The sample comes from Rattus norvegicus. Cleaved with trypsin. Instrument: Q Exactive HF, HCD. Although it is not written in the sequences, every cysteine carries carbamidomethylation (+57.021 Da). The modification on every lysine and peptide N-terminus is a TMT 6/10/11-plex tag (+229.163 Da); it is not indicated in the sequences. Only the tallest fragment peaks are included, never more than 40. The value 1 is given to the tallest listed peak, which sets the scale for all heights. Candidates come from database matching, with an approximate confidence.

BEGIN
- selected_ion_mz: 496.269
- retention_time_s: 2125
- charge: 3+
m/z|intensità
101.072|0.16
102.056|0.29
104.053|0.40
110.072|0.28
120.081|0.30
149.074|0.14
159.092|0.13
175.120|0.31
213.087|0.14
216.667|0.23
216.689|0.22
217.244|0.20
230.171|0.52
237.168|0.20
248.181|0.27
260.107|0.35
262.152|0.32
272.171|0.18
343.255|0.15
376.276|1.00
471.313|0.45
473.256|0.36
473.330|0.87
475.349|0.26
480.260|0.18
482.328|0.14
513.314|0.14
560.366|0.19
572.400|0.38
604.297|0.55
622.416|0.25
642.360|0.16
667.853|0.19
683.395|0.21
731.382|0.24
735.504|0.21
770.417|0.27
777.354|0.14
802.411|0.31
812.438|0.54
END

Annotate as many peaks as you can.
- 175.12: y1+ +R
- 272.17: y2+ +P
- 513.31: y4+ +LQ
- 642.36: y5+ +E
- 770.42: y6+ +Q
- 473.26: b2+ +DQ
- 604.30: b3+ +M
- 101.07: immonium Q
- 102.06: immonium E
- 104.05: immonium M
- 230.17: intact tag

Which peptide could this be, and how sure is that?
DQMIQELQPR
Confidence: near certain, 99%

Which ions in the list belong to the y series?
y1, y2, y4, y5 and y6.

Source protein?
Vimentin-type intermediate filament-associated coiled-coil protein (Vmac, Q6QZQ4), residues 91 to 100.